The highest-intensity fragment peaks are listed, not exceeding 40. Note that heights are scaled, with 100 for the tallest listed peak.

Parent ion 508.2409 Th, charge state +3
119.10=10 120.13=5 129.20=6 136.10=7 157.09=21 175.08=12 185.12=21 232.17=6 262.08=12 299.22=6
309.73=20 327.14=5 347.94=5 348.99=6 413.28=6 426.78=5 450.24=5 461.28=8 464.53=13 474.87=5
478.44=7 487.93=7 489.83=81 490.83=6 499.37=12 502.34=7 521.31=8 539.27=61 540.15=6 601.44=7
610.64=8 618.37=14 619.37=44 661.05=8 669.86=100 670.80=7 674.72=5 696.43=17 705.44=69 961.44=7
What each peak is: y(1)+ 175.08, y(5)+ 618.37, y(5)++ 309.73, y(8)++ 461.28, y(9)++ 489.83, y(10)++ 539.27, y(11)++ 619.37, y(12)++ 669.86, y(13)++ 705.44, b(2)+ 185.12, b(13)++ 674.72, y(9)-NH3+ 961.44, y(13)-H2O++ 696.43, a(2)+ or y(1)-H2O+ 157.09, b(12)++ or y(11)-H2O++ 610.64, prec-H2O+++ 502.34
Assignment: IATC(+57.02)VGGMDASRER
Chance of being right: 99%
Competing matches: n/a
PTMs: carbamidomethylation on C4
Formula: C59H103N21O22S2
Precursor error: -1.3 ppm
Matched intensity: 74%
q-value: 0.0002
Neutral mass: 1521.701 Da
Residues the ladder does not order: G7-D9, A10-E13

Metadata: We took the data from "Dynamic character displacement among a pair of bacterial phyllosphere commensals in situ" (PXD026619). Organisms in this study: Rhizobium sp. Leaf68 and Sphingomonas sp. Leaf257. Peptides were produced with trypsin as the protease. The measurements used Orbitrap Fusion as the mass spectrometer and HCD for fragmentation. MS2 resolution: low (0.5 m/z tolerance).